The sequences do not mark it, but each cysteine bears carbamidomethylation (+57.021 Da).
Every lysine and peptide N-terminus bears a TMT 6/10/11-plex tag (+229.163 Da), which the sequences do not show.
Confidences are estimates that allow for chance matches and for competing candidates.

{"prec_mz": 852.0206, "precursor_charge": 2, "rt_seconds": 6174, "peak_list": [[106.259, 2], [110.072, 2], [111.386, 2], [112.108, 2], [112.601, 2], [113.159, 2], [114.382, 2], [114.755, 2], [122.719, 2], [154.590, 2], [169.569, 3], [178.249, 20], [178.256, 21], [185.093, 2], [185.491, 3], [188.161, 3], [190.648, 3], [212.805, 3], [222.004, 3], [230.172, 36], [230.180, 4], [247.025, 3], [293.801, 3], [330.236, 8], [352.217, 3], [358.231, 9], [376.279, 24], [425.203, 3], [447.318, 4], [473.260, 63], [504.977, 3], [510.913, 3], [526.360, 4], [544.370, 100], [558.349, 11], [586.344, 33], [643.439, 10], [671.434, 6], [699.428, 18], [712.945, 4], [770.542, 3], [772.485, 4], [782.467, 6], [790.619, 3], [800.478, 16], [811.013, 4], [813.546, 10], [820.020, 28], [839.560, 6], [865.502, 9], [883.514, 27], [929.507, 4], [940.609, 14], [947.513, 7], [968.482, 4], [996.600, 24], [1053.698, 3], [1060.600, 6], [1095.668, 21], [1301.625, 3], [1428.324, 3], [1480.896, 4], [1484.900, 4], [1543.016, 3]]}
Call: QDIITM(ox)LVPAK [confident]
Mods: oxidation on M6 | Elemental formula: C71[13C]8H137N15[15N]2O21S | Monoisotopic mass: 1702.0105 Da | Mass error: +9.5 ppm | Cleavages seen: 10 of 10 | Source protein: Transketolase domain protein (Dhaf_4745, B8FYY8) | Location: 16-26 | Organism: Desulfitobacterium hafniense | Precursor neutral mass: 1702.027 Da | Order taken from the database: none
Fragment assignments: 230.172 is cleaved tag | 330.236 is a1 | 358.231 is b1 | 376.279 is y1 | 447.318 is y2 | 473.260 is b2 | 526.360 is y3-H2O | 544.370 is y3 | 558.349 is a3 | 586.344 is b3 | 643.439 is y4 | 671.434 is a4 | 699.428 is b4 | 772.485 is a5 | 782.467 is b5-H2O | 800.478 is b5 | 820.020 is precursor-CH4SO²⁺ | 839.560 is y6-CH4SO | 883.514 is b6-CH4SO | 929.507 is b6-H2O | 940.609 is y7-CH4SO | 947.513 is b6 | 996.600 is b7-CH4SO | 1053.698 is y8-CH4SO | 1060.600 is b7 | 1095.668 is b8-CH4SO

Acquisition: This one is from Desulfitobacterium hafniense DCB-2. The sample: strain: DCB-2; material: cells; extract: OFF-Gel peptide fraction; fraction: 05. The proteins had been digested by trypsin. Which instrument and fragmentation? Orbitrap Fusion Lumos and HCD.